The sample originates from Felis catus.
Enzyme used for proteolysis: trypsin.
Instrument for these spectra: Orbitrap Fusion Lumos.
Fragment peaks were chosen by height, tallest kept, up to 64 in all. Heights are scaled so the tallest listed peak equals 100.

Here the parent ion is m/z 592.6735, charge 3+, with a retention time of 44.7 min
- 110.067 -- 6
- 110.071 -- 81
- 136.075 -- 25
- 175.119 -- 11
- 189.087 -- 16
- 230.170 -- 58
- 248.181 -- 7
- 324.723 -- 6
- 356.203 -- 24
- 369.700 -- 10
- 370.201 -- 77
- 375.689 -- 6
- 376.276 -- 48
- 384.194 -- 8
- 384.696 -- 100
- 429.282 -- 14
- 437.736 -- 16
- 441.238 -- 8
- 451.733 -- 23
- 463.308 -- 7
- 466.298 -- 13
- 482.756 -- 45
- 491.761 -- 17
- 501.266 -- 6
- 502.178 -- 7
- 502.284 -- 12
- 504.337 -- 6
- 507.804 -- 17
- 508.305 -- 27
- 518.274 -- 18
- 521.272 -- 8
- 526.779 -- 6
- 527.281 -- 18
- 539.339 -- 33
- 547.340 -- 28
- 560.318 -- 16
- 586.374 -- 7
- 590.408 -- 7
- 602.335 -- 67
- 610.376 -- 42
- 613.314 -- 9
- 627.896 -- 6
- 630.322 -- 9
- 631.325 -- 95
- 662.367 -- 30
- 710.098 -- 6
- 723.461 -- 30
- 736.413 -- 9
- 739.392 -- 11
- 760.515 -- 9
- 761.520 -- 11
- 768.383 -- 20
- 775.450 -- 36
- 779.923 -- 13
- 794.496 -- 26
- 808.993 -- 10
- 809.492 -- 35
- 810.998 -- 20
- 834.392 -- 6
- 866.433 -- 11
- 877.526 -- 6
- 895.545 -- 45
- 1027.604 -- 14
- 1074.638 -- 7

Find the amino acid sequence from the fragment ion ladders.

With m/z 592.6735 and charge 3+, the precursor has a neutral mass of 1774.999 Da.

y series, read from the C-terminus, beginning at water plus a proton (19.018):
y1 376.276: +357.258 = K(+229.16)
y2 539.339: +163.063 = Y
y3 610.376: +71.037 = A
y4 723.461: +113.085 = L/I
y5 794.496: +71.035 = A
y6 895.545: +101.049 = T
Delta (MH+ - last y): 880.46 = an unassigned stretch

b series, read from the N-terminus, beginning at a proton (1.007):
b ion 502.284: +501.277 = an unassigned stretch
b ion 631.325: +129.041 = E
b ion 768.383: +137.058 = H

From b 768.383, y 895.545 and the neutral mass: 113.09 = L/I

What the steps support is [501.277 Da]EHLTALAYK(tmt); they leave the rest open. Mass does not tell L from I, so L stands for either.

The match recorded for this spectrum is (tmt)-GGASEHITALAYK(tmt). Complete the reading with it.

501.277 Da is (tmt)-GGAS, whose residues add up to 501.275.
Total: 1774.998 Da calculated, 1774.999 Da from the precursor.

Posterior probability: 0.99
Labelled peaks:
376.28 y(1)
539.34 y(2)
610.38 y(3)
723.46 y(4)
794.50 y(5)
895.55 y(6)
502.28 b(4)
631.33 b(5)
768.38 b(6)
384.70 b(6) 2+
441.24 b(7) 2+
491.76 b(8) 2+
527.28 b(9) 2+
736.41 y(12)-H2O 2+
613.31 b(5)-H2O
375.69 b(6)-H2O 2+
482.76 b(8)-H2O 2+
518.27 b(9)-H2O 2+
110.07 imm(H)
136.08 imm(Y)
230.17 cleaved tag